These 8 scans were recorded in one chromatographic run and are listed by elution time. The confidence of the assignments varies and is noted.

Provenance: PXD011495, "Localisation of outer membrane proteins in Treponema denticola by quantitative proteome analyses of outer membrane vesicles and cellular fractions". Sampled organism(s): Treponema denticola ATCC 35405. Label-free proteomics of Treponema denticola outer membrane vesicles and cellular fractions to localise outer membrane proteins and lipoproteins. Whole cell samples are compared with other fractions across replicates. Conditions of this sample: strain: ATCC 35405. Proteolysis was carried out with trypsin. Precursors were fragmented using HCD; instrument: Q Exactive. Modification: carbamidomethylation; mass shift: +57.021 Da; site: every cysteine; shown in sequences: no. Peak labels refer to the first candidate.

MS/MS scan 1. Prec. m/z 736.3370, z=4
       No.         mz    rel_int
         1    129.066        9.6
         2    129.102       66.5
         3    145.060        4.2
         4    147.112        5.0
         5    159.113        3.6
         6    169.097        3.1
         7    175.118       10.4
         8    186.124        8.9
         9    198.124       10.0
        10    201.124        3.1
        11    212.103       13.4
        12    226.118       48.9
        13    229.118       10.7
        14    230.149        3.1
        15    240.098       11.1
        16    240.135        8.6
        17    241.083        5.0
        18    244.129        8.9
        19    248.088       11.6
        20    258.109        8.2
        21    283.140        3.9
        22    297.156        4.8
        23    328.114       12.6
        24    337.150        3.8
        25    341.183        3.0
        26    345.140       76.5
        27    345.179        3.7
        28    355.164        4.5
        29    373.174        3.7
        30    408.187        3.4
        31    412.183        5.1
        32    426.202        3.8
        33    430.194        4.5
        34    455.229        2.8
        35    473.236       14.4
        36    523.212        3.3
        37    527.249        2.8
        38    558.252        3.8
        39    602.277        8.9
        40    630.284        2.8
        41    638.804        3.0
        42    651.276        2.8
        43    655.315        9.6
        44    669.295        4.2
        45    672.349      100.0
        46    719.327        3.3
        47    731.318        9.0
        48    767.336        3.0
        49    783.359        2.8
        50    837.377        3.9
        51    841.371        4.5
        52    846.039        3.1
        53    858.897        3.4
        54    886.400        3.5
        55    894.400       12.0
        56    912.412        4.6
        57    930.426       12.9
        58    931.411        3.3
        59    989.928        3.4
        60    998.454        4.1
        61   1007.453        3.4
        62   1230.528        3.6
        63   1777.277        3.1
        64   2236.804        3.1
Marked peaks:
345.140  y3
226.118  b3-H2O
473.236  y4
212.103  internal PN
930.426  b9
328.114  y3-NH3
894.400  y15²⁺
248.088  y2
240.098  internal EQ-H2O
229.118  internal VE
731.318  y6
244.129  b3
602.277  y5
186.124  internal GK
258.109  internal EQ
297.156  internal PQA
912.412  b9-H2O
355.164  b4-H2O
430.194  y7²⁺
841.371  y7-H2O
145.060  b2
669.295  b13-H2O²⁺
998.454  y17-NH3²⁺
558.252  b6
426.202  internal EPQA
373.174  b4
345.179  a4
1230.528  y10
858.897  y14²⁺
230.149  internal TK
201.124  internal VE-CO
455.229  y4-H2O
783.359  b8-H2O
527.249  internal PQAET
Possible peptides:
* GSVEQGKDEPQAETKQEQNQEEKPND: very strong

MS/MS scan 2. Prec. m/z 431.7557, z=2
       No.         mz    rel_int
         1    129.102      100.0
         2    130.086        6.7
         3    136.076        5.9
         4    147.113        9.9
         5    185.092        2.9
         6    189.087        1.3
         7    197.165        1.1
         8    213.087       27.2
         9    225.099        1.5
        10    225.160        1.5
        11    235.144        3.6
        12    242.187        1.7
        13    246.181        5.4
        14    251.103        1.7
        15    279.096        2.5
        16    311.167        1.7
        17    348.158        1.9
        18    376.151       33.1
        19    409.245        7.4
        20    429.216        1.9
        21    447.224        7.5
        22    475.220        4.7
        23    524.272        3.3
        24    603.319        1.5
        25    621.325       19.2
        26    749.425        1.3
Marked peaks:
129.102  y1-H2O
376.151  internal PDY
621.325  y5
147.113  y1
409.245  y3
130.086  y1-NH3
136.076  Y immonium
246.181  y2
475.220  internal PDYV
524.272  y4
242.187  b2
311.167  y5²⁺
603.319  y5-H2O
225.160  b2-NH3
749.425  y6
Possible peptides:
* IKPDYVK: strong

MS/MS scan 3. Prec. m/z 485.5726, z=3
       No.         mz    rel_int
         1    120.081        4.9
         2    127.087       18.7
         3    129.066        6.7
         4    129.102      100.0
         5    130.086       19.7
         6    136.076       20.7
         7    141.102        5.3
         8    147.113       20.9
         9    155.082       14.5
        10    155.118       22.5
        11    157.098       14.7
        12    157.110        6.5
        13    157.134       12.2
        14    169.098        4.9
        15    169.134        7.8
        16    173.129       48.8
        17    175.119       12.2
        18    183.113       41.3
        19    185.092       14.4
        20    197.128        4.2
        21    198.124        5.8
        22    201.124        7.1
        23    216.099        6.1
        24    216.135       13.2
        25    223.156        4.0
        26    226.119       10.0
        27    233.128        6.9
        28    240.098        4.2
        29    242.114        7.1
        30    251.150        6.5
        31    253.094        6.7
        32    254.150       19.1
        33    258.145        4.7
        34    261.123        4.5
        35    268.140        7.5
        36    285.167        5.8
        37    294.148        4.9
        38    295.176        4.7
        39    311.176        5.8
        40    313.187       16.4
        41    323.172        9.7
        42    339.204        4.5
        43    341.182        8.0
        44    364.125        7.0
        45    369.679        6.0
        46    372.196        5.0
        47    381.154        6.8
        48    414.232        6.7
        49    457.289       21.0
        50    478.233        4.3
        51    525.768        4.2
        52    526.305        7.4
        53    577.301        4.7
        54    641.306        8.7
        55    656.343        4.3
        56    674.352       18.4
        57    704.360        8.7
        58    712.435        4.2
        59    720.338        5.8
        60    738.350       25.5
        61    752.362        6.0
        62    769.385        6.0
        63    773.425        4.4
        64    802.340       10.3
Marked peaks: none
Possible peptides: unknown

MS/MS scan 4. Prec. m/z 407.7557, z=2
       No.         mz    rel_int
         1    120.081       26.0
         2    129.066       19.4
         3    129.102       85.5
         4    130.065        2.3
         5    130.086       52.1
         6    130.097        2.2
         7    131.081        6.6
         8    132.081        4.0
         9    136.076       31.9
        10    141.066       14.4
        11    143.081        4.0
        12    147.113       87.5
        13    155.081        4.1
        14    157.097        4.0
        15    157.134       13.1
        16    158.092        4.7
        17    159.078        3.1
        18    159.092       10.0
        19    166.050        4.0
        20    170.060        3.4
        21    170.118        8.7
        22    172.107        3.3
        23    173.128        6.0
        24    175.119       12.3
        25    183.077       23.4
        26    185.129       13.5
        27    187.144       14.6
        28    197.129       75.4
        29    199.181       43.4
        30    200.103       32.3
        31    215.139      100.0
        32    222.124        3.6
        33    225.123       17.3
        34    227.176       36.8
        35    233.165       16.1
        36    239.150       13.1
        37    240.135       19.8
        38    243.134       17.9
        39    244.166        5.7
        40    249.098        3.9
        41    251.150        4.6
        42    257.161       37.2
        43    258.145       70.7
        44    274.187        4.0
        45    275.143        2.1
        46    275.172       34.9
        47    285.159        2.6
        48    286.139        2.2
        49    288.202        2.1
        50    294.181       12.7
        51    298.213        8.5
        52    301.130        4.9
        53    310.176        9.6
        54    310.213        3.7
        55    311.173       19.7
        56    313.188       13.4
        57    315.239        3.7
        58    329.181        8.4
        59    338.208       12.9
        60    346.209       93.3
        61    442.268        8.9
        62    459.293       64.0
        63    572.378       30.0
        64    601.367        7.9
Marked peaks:
215.139  a2
346.209  y3
147.113  y1
129.102  y1-H2O
258.145  y2-NH3
459.293  y4
130.086  y1-NH3
199.181  internal LL-CO
257.161  y2-H2O
227.176  internal LL
275.172  y2
200.103  internal AQ
572.378  y5
243.134  b2
225.123  b2-H2O
185.129  internal LA
313.188  internal LAQ
157.134  internal LA-CO
338.208  b3-H2O
442.268  y4-NH3
298.213  internal LLA
329.181  y3-NH3
172.107  internal AQ-CO
Possible peptides:
* ELLLAQK: strong

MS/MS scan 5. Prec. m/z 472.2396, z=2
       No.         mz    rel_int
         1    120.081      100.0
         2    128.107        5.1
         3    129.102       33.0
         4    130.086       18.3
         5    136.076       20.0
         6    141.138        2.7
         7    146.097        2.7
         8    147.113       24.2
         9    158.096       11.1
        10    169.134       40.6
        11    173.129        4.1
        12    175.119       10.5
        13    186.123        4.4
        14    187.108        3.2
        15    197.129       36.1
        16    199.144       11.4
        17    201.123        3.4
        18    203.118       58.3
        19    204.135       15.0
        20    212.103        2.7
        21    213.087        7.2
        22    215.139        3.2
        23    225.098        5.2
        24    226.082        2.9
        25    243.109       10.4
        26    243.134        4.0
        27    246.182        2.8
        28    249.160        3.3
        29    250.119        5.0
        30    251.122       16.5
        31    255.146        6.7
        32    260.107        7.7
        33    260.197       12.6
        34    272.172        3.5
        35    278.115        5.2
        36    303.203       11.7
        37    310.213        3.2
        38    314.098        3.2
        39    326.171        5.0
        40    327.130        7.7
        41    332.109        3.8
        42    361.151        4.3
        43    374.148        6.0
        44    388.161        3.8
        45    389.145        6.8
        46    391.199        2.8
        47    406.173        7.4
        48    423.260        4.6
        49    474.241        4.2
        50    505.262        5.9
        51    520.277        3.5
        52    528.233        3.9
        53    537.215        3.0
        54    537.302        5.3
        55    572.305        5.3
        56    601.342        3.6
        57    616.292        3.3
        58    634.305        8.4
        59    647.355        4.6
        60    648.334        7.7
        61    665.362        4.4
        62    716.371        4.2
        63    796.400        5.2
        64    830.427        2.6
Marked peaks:
120.081  F immonium
129.102  y1-H2O
147.113  y1
136.076  Y immonium
130.086  y1-NH3
251.122  a2
260.197  y2
648.334  y5-NH3
406.173  internal QNY
374.148  internal MQN
537.302  y4
796.400  y6
423.260  y3
665.362  y5
520.277  y4-NH3
537.215  internal MQNY
391.199  internal NYL
Possible peptides:
* FMQNYLK: very strong

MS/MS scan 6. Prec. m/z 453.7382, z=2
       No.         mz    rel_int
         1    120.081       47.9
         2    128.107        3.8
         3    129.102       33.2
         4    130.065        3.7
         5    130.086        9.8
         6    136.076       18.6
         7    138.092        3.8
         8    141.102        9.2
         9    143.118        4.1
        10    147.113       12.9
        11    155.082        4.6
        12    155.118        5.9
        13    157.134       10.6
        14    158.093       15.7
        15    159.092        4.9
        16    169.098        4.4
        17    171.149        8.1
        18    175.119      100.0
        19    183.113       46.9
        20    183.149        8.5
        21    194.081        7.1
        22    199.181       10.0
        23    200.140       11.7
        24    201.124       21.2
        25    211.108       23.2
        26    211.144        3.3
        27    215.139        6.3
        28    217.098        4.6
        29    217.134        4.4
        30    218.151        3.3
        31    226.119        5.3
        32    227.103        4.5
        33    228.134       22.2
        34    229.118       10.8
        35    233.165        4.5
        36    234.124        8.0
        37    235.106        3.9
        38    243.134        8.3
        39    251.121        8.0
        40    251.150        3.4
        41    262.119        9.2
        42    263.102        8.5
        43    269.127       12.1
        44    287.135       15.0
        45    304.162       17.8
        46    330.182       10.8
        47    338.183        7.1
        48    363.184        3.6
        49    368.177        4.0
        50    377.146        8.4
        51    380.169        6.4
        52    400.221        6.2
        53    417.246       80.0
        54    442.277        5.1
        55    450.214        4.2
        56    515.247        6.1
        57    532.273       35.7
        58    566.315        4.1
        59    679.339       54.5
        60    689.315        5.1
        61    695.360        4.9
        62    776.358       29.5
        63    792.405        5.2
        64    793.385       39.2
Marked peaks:
175.119  y1
417.246  y3
679.339  y5
120.081  F immonium
793.385  y6
532.273  y4
776.358  y6-NH3
211.108  b2-NH3
228.134  b2
201.124  internal DI-CO
304.162  y2
158.093  y1-NH3
287.135  y2-NH3
200.140  a2
229.118  internal DI
262.119  internal NF
263.102  internal FD
377.146  internal NFD
243.134  internal IE
234.124  internal NF-CO
215.139  internal IE-CO
400.221  y3-NH3
515.247  y4-NH3
235.106  internal FD-CO
Possible peptides:
* LNFDIER: very strong

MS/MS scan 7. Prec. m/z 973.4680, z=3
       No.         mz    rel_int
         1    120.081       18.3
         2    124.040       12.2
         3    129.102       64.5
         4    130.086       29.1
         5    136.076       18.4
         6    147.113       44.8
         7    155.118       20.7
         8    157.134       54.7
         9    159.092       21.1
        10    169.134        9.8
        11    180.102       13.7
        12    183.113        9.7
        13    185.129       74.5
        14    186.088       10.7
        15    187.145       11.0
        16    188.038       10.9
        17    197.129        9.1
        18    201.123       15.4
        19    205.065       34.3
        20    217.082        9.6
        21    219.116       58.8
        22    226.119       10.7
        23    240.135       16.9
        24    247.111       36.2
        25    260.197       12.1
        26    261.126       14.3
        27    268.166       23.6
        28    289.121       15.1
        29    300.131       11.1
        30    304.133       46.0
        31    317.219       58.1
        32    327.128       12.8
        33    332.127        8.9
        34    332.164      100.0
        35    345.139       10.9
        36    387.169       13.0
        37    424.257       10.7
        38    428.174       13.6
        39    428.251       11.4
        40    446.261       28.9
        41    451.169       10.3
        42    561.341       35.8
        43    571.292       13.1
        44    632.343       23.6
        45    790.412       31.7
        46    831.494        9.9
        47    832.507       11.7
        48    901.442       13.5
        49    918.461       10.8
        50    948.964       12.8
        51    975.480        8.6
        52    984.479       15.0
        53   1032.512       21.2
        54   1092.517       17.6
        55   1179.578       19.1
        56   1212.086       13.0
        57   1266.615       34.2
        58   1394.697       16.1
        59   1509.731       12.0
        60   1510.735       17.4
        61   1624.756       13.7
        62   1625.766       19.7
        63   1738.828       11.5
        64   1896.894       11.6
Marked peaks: none
Possible peptides: no reliable match

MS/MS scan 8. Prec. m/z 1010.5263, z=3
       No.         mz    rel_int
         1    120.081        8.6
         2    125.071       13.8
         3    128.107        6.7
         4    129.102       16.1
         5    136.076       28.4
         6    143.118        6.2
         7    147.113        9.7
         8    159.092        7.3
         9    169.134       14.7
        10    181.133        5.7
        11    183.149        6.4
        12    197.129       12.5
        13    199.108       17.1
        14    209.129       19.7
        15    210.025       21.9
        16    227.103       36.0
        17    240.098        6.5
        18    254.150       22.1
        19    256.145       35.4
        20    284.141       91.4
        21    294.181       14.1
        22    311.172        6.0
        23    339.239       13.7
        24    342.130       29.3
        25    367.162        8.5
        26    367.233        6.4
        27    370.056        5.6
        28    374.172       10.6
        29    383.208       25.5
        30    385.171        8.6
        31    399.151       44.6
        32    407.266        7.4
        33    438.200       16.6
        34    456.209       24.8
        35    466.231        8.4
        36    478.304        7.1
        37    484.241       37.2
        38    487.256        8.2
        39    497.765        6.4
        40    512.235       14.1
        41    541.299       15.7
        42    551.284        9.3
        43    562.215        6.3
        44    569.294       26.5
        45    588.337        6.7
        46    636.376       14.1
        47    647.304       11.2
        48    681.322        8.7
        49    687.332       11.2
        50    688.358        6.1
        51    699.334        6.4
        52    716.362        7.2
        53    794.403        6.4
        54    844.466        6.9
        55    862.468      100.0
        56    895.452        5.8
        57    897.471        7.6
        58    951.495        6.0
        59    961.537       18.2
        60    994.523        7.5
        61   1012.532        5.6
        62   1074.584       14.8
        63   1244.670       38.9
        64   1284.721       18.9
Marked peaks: none
Possible peptides: unknown